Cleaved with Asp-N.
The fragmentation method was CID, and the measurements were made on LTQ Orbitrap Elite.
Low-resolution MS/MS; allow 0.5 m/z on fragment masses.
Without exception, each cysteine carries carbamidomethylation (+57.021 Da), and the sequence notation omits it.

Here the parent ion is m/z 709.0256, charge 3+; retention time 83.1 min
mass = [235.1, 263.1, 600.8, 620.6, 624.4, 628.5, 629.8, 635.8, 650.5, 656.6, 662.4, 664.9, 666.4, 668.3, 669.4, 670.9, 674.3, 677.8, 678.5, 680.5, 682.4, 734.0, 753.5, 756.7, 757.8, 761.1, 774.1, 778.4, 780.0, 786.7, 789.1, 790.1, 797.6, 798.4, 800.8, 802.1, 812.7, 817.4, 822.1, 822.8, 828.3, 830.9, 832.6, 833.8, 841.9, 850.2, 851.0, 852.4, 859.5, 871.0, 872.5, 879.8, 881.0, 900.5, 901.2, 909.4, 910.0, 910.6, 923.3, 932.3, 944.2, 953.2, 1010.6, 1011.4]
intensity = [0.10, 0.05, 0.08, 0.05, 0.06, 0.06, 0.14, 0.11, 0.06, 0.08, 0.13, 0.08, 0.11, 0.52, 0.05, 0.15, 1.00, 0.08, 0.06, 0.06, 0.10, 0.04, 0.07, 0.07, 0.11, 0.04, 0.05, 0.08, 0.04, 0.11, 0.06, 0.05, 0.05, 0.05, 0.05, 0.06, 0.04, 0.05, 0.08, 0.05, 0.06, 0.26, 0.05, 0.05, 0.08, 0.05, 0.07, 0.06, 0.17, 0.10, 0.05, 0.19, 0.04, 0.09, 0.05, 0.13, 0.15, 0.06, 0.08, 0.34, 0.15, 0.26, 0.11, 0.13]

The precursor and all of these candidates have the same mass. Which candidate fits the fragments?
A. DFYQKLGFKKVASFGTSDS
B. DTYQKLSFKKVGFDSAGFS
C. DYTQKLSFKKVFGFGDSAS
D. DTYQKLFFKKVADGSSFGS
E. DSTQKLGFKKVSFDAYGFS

Candidate A, DFYQKLGFKKVASFGTSDS.

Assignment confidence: 0.99
Ion assignments:
b18^3: 674.3
y17^2: 932.3
b14^2: 830.9
b17^2: 953.2
b17-18^2: 944.2
y18^3: 670.9
b16^2: 909.4
y15^2: 786.7
b17^3: 635.8
b18^2: 1010.6
b5: 682.4
a2: 235.1
b16-18^2: 900.5
b2: 263.1